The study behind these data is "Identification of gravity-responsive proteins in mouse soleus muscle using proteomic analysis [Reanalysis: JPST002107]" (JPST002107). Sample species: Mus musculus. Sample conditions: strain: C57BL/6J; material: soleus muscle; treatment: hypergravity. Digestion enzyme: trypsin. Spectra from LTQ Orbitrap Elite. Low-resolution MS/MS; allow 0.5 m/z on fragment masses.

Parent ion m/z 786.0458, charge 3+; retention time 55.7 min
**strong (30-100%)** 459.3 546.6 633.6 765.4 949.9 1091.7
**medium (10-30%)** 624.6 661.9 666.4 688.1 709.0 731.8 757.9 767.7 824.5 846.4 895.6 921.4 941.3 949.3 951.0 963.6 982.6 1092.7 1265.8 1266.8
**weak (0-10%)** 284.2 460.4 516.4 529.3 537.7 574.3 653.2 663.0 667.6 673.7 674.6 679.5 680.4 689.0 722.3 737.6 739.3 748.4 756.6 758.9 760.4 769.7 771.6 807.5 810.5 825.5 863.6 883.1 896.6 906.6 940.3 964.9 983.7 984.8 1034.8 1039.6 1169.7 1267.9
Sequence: [Carbamidomethyl]-DIKHDPSLQPWSASYDPGSAK (confidence 0.25); alternatively D[Carbamidomethyl]IKHDPSLQPWSASYDPGSAK (confidence 0.20); alternatively DIKH[Carbamidomethyl]DPSLQPWSASYDPGSAK (confidence 0.10); alternatively DIK[Carbamidomethyl]HDPSLQPWSASYDPGSAK (confidence 0.10)
The site of the modification is ambiguous.
Observed mass: 2355.116 Da
Peak labels (best match):
- y5, 459.3
- y5+i, 460.4
- b9^2, 546.6
- y6, 574.3
- y12-H2O^2, 624.6
- y12^2 or b16^3, 633.6
- b5, 666.4
- b11^2, 688.1
- b12^2 or b20-H2O^3, 731.8
- b13-H2O^2, 757.9
- y8-NH3, 807.5
- b14^2, 810.5
- y8, 824.5
- y8+i, 825.5
- y16^2, 846.4
- b15-H2O^2, 883.1
- y9, 895.6
- y9+i, 896.6
- b16^2, 949.9
- b8, 963.6
- y10, 982.6
- y10+i, 983.7
- b9, 1091.7